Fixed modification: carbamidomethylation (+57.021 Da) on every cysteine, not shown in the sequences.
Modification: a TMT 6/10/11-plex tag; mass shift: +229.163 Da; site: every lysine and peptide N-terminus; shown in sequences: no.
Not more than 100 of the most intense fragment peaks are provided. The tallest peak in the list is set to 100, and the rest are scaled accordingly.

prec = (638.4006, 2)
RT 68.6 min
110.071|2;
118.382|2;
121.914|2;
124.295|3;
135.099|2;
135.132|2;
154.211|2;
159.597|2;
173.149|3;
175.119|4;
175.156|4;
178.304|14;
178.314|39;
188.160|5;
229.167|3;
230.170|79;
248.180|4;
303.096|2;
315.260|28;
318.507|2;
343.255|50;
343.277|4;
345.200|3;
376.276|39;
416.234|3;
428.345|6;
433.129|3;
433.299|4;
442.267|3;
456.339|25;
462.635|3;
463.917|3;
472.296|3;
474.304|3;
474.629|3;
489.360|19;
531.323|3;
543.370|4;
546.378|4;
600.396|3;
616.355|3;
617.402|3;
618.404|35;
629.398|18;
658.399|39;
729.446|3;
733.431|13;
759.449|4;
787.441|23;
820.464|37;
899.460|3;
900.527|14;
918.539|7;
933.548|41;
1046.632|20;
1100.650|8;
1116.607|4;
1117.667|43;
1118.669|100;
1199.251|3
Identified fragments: whole tag 230.170; a1 315.260; b1 343.255; y1 376.276; a2 428.345; b2 456.339; y2 489.360; b3 543.370; y3-H2O 600.396; y3 618.404; prec-H2O 2+ 629.398; b4 658.399; y4 733.431; a5 759.449; b5 787.441; y5 820.464; b6 900.527; y6 933.548
Top hit: LLSDELK (confidence 0.99)
Molecular formula: C52[13C]8H104N10[15N]2O17
Precursor mass error: +1.2 ppm
Explained intensity: 59%
Backbone bonds with an ion: 6 of 6
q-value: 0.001
Observed mass: 1274.787 Da

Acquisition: Species of origin: Arabidopsis thaliana. The sample: strain: Col-4; material: seedlings; genotype: wild type; medium: half-strength Murashige and Skoog, 1% sucrose, agar; fraction: 5. Proteolytic enzyme: trypsin. Which instrument and fragmentation? Orbitrap Fusion Lumos and HCD.